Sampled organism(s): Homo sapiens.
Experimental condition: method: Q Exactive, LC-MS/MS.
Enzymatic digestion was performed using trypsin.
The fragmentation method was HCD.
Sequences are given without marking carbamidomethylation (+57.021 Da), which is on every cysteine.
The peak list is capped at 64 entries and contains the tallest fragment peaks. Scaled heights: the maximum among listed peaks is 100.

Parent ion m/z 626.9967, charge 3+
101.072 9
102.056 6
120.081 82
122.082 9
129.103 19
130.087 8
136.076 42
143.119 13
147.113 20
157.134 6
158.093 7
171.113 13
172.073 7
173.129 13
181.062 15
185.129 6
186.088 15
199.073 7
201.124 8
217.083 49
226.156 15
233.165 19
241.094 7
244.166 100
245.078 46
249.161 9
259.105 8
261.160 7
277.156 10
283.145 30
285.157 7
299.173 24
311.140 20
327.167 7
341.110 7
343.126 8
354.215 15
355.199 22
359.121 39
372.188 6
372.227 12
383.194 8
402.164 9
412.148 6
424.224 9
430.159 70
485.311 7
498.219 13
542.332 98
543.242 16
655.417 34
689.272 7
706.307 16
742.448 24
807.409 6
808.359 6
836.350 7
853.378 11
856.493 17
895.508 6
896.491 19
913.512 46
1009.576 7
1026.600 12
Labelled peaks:
147.113,y1
244.166,y2
372.227,y3
485.311,y4
542.332,y5
655.417,y6
742.448,y7
856.493,y8
913.512,y9
1026.600,y10
245.078,b2
359.121,b3
430.159,b4
543.242,b5
706.307,b6
853.378,b7
129.103,y1-H2O
130.087,y1-NH3
226.156,y2-H2O
354.215,y3-H2O
355.199,y3-NH3
895.508,y9-H2O
896.491,y9-NH3
1009.576,y10-NH3
341.110,b3-H2O
412.148,b4-H2O
836.350,b7-NH3
217.083,a2
402.164,a4
143.119,internal-LG-CO
157.134,internal-AI-CO
158.093,internal-NA-CO
171.113,internal-LG
172.073,internal-GN
173.129,internal-SL-CO
185.129,internal-AI
186.088,internal-NA
201.124,internal-SL
233.165,internal-FL-CO
241.094,internal-GNS-H2O
249.161,internal-IY-CO
259.105,internal-GNS
261.160,internal-FL
277.156,internal-IY
283.145,internal-YF-CO
285.157,internal-LGN
299.173,internal-NAI
311.140,internal-YF
372.188,internal-LGNS
424.224,internal-IYF
101.072,immonium Q
102.056,immonium E
120.081,immonium F
136.076,immonium Y
Candidate peptides:
  DENAIYFLGNSLGLQPK | 0.99
Mods: none; Monoisotopic mass: 1877.9523 Da; Precursor mass error: +8.5 ppm; Backbone bonds with an ion: 15 of 16; Protein: Kynureninase (KYNU, Q16719); Taxon: Homo sapiens; Observed mass: 1877.968 Da; Residues whose order the peaks leave open: D1-E2